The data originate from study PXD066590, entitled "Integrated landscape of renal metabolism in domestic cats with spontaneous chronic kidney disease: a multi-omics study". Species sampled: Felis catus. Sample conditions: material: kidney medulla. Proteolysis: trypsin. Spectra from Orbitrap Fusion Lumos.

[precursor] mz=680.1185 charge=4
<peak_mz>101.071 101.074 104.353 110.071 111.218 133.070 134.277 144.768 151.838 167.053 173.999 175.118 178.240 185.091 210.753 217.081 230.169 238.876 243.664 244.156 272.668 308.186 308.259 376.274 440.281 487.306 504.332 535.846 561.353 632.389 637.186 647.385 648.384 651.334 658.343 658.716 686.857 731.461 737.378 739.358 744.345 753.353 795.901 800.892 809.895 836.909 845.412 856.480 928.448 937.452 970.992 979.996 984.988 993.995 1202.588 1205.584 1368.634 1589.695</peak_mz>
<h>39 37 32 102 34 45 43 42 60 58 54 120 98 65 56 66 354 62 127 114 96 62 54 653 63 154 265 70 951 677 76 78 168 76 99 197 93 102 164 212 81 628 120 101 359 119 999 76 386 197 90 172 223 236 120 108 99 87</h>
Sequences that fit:
1. TDTAESYK[TMT6plex]ENHLAPSLVAGQK[TMT6plex]	99%
Chemical formula: C113[13C]8H195N29[15N]2O39; Error: +0.4 ppm; Share of listed intensity explained: 69%; Bond coverage: 11 of 20; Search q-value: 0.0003; Measured neutral mass: 2716.445 Da
Peak assignments: Q immonium 101.071, H immonium 110.071, internal PS 185.091, b2 217.081, cleaved tag 230.169, y2-NH3++ 244.156, y3-NH3++ 272.668, y4-NH3++ 308.186, y1 376.274, y2-NH3 487.306, y2 504.332, y3 561.353, y4 632.389, y5 731.461, b11-H2O++ 744.345, b11++ 753.353, b12-H2O++ 800.892, b12++ 809.895, b13++ 845.412, b15-H2O++ 928.448, b15++ 937.452, b16-H2O++ 984.988, b16++ 993.995, b10 1368.634